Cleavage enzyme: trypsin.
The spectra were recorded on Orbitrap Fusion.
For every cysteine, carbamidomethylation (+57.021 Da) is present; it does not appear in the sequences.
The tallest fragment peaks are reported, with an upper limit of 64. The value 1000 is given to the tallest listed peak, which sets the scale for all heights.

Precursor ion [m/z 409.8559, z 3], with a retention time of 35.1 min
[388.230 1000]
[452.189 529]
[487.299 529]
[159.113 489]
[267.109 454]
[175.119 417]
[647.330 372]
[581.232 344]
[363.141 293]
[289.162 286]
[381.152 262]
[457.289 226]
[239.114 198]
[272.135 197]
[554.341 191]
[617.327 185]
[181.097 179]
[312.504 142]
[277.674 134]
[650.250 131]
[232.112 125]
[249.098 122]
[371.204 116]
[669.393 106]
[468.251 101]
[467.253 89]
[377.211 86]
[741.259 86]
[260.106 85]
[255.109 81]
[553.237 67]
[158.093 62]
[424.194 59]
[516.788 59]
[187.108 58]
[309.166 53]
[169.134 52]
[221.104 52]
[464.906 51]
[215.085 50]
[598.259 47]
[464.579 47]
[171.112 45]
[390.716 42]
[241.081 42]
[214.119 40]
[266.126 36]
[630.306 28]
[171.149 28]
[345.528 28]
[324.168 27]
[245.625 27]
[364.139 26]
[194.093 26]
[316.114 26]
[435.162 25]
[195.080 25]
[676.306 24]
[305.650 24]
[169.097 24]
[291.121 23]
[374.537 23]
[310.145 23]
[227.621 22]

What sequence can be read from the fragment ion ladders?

The 3+ precursor at m/z 409.8559 corresponds to a neutral mass of 1226.546 Da.

y series from the C-terminal end, starting value H2O + H+ (19.018):
y1 175.119: +156.101 = R
y2 289.162: +114.043 = N
y3 388.230: +99.068 = V
y4 487.299: +99.069 = V
y5 647.330: +160.031 = C(+57.02)
End of the y ladder to MH+: 580.22 = unidentified residues

b series from the N-terminal end, starting value H+ (1.007):
b2 267.109: +266.102 = a gap, perhaps E + H
b3 381.152: +114.043 = N
b4 452.189: +71.037 = A
b5 581.232: +129.043 = E
b6 741.259: +160.027 = C(+57.02)

The steps fix {266.102}NAECVVNR, where a mass stands for residues that they leave open.

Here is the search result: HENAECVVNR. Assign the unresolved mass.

The gap of 266.102 is HE, calculated 266.102.
Whole peptide: calculated 1226.546 Da, measured 1226.546.

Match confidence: 99%
Annotation: 158.093: y1-NH3; 175.119: y1; 214.119: int(VN); 232.112: int(CV-CO); 239.114: a2; 249.098: b2-H2O; 260.106: int(CV); 267.109: b2; 272.135: y2-NH3; 289.162: y2; 291.121: b5^2; 324.168: y5^2; 363.141: b3-H2O; 371.204: y3-NH3; 381.152: b3; 388.230: y3; 424.194: a4; 435.162: b4-NH3; 452.189: b4; 487.299: y4; 553.237: a5; 581.232: b5; 630.306: y5-NH3; 647.330: y5; 741.259: b6